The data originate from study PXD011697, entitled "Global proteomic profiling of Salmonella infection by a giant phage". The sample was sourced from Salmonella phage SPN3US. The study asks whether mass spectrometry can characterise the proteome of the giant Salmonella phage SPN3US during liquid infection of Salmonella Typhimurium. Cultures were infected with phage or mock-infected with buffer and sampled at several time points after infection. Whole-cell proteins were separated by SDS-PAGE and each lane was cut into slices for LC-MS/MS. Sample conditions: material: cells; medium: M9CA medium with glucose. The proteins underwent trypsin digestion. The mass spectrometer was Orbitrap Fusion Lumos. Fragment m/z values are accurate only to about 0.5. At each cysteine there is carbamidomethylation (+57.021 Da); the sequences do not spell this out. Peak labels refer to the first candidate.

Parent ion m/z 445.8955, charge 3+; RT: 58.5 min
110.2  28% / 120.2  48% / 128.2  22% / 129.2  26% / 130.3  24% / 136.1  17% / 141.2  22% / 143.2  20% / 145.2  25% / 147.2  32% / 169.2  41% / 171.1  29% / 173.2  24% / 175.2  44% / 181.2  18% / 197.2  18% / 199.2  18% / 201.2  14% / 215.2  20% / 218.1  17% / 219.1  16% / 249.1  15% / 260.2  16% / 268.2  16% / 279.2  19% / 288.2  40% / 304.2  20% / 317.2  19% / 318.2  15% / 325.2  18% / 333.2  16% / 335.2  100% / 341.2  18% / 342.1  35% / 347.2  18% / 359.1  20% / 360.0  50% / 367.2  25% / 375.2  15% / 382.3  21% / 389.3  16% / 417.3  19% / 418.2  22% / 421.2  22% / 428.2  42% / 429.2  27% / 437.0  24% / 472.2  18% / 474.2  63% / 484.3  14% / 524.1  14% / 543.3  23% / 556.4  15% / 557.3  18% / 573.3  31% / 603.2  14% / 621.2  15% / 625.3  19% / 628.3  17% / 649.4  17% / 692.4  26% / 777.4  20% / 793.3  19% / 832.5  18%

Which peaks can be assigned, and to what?
175.2 is y(1) +R; 304.2 is y(2) +E; 417.3 is y(3) +L; 474.2 is y(4) +G; 621.2 is y(5) +M(+15.99); 692.4 is y(6) +A; 173.2 is b(2) +AT; 341.2 is b(4) +PA; 249.1 is b(6)^2 +VG; 145.2 is a(2); 120.2 is Imm-F

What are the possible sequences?
ATPAVGFAM(+15.99)GLER - 0.99

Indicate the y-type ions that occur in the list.
y1, y2, y3, y4, y5 and y6.

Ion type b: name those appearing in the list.
b2, b4 and b6.